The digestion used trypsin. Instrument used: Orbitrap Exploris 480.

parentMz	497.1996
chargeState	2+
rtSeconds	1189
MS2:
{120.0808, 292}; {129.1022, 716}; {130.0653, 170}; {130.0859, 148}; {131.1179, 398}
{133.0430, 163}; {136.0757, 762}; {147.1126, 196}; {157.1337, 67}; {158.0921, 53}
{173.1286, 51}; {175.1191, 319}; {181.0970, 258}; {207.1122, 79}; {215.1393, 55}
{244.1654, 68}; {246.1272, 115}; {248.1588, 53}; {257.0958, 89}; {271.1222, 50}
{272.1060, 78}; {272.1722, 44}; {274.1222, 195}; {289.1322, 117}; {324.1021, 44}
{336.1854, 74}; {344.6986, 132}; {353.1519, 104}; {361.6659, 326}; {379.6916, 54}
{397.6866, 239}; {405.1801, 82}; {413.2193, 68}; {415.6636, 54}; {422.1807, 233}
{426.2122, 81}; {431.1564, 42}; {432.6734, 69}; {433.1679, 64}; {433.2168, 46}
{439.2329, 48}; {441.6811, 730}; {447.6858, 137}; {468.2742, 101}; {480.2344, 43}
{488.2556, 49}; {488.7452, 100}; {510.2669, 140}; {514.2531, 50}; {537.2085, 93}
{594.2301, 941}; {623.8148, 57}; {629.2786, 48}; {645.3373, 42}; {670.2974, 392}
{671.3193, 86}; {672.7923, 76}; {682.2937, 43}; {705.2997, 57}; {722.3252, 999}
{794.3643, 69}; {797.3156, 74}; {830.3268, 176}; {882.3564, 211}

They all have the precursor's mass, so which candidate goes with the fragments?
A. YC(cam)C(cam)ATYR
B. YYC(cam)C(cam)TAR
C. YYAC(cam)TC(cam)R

A (YC(cam)C(cam)ATYR). The number of matched b and y ions is 7 for A, 3 for B and 3 for C.

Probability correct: 0.99
Annotation:
175.1191 y1
439.2329 y3
510.2669 y4
670.2974 y5
830.3268 y6
415.6636 y6^2+
324.1021 b2
158.0921 y1-NH3
133.0430 immonium C(cam)
136.0757 immonium Y